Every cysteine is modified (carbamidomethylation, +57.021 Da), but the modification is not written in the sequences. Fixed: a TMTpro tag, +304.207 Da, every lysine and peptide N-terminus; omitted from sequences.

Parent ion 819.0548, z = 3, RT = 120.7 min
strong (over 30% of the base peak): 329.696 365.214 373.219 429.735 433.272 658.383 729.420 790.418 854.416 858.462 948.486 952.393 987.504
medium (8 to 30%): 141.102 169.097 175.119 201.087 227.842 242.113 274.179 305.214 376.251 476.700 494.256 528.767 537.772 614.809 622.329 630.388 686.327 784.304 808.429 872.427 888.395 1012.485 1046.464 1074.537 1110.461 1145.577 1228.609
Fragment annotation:
141.10  internal-AP-CO
169.10  internal-AP
175.12  y_1
201.09  internal-AE
305.21  whole tag
373.22  y_3
376.25  b_1
433.27  b_2
476.70  y_8^2+
630.39  a_4
658.38  b_4
686.33  y_6-H3PO4
729.42  b_5
784.30  y_6
854.42  y_8-H3PO4
858.46  b_6
888.40  y_8-CH4SO
952.39  y_8
987.50  b_7
1012.49  y_10-H3PO4
1046.46  y_10-CH4SO
1074.54  b_8
1110.46  y_10
1145.58  b_9
1228.61  b_10-H2O
Matches: {"AGPQAEESATVSAPAPM[Oxidation]S[Phospho]PTR": "confident"}
Elemental formula: C93[13C]7H165N26[15N]2O39PS | Precursor mass error: +0.1 ppm | Explained intensity: 65% | Bond coverage: 13 of 20 | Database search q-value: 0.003 | Cleavage: one end was not made by the enzyme | Stretches of unproven order: P3-Q4, T10-V11, S12-A13, P14-A15, P16-S18, P19-T20

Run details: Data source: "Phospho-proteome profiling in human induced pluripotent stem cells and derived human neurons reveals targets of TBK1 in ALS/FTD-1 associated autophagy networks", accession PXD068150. Material from Homo sapiens was analysed. The sample: method: TMTpro 18-plex, Orbitrap HCD MS2. Proteolysis: trypsin. The fragments were produced by HCD.